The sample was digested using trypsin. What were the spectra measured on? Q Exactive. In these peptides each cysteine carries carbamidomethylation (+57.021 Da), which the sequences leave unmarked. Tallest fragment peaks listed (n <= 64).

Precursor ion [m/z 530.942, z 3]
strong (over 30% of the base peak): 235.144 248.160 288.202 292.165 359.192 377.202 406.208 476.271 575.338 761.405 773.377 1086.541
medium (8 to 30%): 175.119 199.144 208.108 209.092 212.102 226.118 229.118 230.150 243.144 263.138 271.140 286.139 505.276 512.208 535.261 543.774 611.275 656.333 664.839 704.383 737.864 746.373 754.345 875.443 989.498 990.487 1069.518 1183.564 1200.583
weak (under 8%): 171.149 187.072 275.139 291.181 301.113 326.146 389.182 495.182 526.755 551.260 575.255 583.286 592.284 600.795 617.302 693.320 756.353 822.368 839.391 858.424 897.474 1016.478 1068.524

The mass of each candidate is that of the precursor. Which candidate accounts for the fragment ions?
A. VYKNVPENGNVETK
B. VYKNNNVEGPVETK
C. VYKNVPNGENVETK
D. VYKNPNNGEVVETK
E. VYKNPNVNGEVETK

Answer: D
Totals of matched b and y ions: 11 for A, 11 for B, 11 for C, 16 for D and 13 for E.

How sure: secure, 99%
What each peak is: 248.160 (y2+), 377.202 (y3+), 476.271 (y4+), 575.338 (y5+), 704.383 (y6+), 761.405 (y7+), 875.443 (y8+), 1086.541 (y10+), 543.774 (y10++), 1200.583 (y11+), 600.795 (y11++), 664.839 (y12++), 746.373 (y13++), 263.138 (b2+), 505.276 (b4+), 1016.478 (b9+), 230.150 (y2-H2O+), 359.192 (y3-H2O+), 858.424 (y8-NH3+), 1068.524 (y10-H2O+), 1069.518 (y10-NH3+), 535.261 (y10-NH3++), 1183.564 (y11-NH3+), 592.284 (y11-NH3++), 656.333 (y12-NH3++), 737.864 (y13-NH3++), 235.144 (a2+), 171.149 (internal VV-CO), 187.072 (internal GE), 199.144 (internal VV), 212.102 (internal NP), 229.118 (internal EV), 243.144 (internal KN), 286.139 (internal GEV), 292.165 (internal YK), 301.113 (internal NGE), 326.146 (internal NPN), 406.208 (internal YKN), 512.208 (internal PNNGE), 611.275 (internal PNNGEV)